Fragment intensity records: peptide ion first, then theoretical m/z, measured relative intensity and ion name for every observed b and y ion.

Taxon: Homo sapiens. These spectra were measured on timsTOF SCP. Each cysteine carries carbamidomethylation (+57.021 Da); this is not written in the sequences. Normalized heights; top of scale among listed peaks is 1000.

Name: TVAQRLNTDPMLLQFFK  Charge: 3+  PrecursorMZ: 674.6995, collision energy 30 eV
(294.1812, 393) <y2>
(335.2057, 527) <b6++>
(441.2496, 357) <y3>
(442.7511, 464) <b8++>
(500.2645, 848) <b9++>
(512.2885, 1000) <y8++>
(548.7909, 420) <b10++>
(556.3202, 89) <b5>
(614.3112, 527) <b11++>
(669.4042, 250) <b6>
(682.3923, 357) <y5>
(727.3952, 330) <b13++>
(783.4471, 357) <b7>
(795.4763, 438) <y6>
(884.4948, 428) <b8>
(911.4876, 348) <y15++>
(926.5168, 241) <y7>
(999.5218, 268) <b9>
(1023.5696, 268) <y8>

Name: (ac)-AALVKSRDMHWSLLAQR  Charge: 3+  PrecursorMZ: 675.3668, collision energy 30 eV
(576.3032, 1000) <b10++>
(814.4279, 598) <y13++>
(825.9429, 942) <b14++>
(861.4614, 828) <b15++>
(863.9621, 483) <y14++>
(920.5042, 414) <y15++>
(956.0227, 782) <y16++>

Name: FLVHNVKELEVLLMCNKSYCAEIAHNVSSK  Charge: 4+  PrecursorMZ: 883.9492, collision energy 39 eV
(261.1598, 500) <b2>
(321.1768, 557) <y3>
(336.1772, 807) <y6++>
(371.6957, 534) <y7++>
(497.2871, 102) <b4>
(534.2882, 545) <y5>
(540.8137, 330) <b9++>
(605.3350, 920) <b10++>
(654.8691, 648) <b11++>
(671.3471, 545) <y6>
(711.4112, 455) <b12++>
(742.3842, 125) <y7>
(767.9532, 773) <b13++>
(855.4683, 841) <y8>
(934.4249, 489) <y16++>
(984.5109, 295) <y9>
(999.9451, 682) <y17++>
(1034.5577, 1000) <b17++>
(1080.6200, 364) <b9>
(1421.8151, 205) <b12>

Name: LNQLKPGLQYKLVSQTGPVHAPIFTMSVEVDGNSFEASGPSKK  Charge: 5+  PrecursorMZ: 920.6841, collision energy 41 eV
(228.1343, 612) <b2>
(230.1499, 633) <y4++>
(347.7159, 735) <b6++>
(356.1928, 643) <b3>
(432.7687, 929) <b8++>
(459.2926, 949) <y4>
(469.2769, 398) <b4>
(475.7507, 1000) <y9++>
(496.7980, 643) <b9++>
(516.3140, 214) <y5>
(597.3719, 204) <b5>
(603.3461, 704) <y6>
(604.7990, 286) <y12++>
(662.3124, 806) <y13++>
(674.3832, 224) <y7>
(698.9192, 418) <b12++>
(748.4534, 398) <b13++>
(776.3679, 245) <y15++>
(791.9694, 694) <b14++>
(803.4258, 531) <y8>
(825.9021, 112) <y16++>
(906.5225, 561) <b16++>
(950.4942, 806) <y9>
(985.4622, 388) <y19++>
(992.5887, 521) <b9>
(1037.5262, 347) <y10>
(1151.5691, 388) <y11>
(1208.5906, 326) <y12>

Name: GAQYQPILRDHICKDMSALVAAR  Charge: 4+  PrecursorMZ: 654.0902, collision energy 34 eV
(257.1244, 652) <b3>
(317.1932, 322) <y3>
(416.2616, 1000) <y4>
(529.3456, 102) <y5>
(531.2922, 746) <y10++>
(548.2463, 186) <b5>
(600.3828, 813) <y6>
(645.2991, 517) <b6>
(687.4148, 313) <y7>
(736.3790, 365) <y13++>
(793.8925, 466) <y14++>
(818.4553, 576) <y8>
(928.4851, 517) <y16++>
(933.4822, 449) <y9>
(985.0272, 373) <y17++>
(1033.5535, 534) <y18++>
(1061.5771, 110) <y10>

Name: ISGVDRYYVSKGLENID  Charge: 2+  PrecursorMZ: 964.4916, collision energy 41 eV
(603.2985, 533) <y5>
(628.3413, 130) <b6>
(660.3199, 500) <y6>
(788.4149, 1000) <y7>
(791.4046, 283) <b7>
(875.4469, 478) <y8>
(954.4680, 348) <b8>
(1053.5364, 457) <b9>
(1268.6633, 402) <b11>

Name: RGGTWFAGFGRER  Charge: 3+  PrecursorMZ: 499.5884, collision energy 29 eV
(259.1457, 510) <y4++>
(271.1513, 309) <b3>
(304.1616, 537) <y2>
(353.1770, 295) <b6++>
(361.1906, 483) <y6++>
(372.1990, 618) <b4>
(396.7092, 416) <y7++>
(460.2627, 322) <y3>
(517.2841, 309) <y4>
(558.2783, 1000) <b5>
(563.2831, 342) <y9++>
(597.3018, 315) <b11++>
(661.8231, 242) <b12++>
(664.3525, 564) <y5>
(670.8284, 289) <y12++>
(705.3467, 490) <b6>
(721.3740, 389) <y6>
(776.3839, 141) <b7>
(792.4111, 161) <y7>
(833.4053, 423) <b8>
(939.4796, 134) <y8>
(980.4737, 584) <b9>

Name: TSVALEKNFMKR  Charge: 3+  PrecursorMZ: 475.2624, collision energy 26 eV
(288.1554, 428) <b3>
(303.2139, 479) <y2>
(348.1865, 290) <y5++>
(359.1925, 297) <b4>
(412.2340, 321) <y6++>
(434.2544, 278) <y3>
(476.7553, 382) <y7++>
(533.2973, 398) <y8++>
(568.8159, 1000) <y9++>
(581.3228, 208) <y4>
(618.3501, 351) <y10++>
(625.3341, 228) <b11++>
(661.8661, 270) <y11++>
(695.3657, 780) <y5>
(823.4607, 151) <y6>
(952.5033, 77) <y7>
(1065.5874, 135) <y8>

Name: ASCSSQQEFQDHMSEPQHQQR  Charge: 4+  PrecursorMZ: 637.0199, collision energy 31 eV
(303.1775, 531) <y2>
(397.2068, 1000) <y6++>
(406.1391, 398) <b4>
(431.2361, 531) <y3>
(505.2441, 372) <y8++>
(568.2950, 434) <y4>
(570.7643, 655) <y9++>
(621.2297, 257) <b6>
(639.2938, 407) <y10++>
(696.3536, 478) <y5>
(696.8073, 646) <y11++>
(793.4064, 203) <y6>
(878.3309, 425) <b8>
(922.4490, 186) <y7>
(962.9214, 487) <y15++>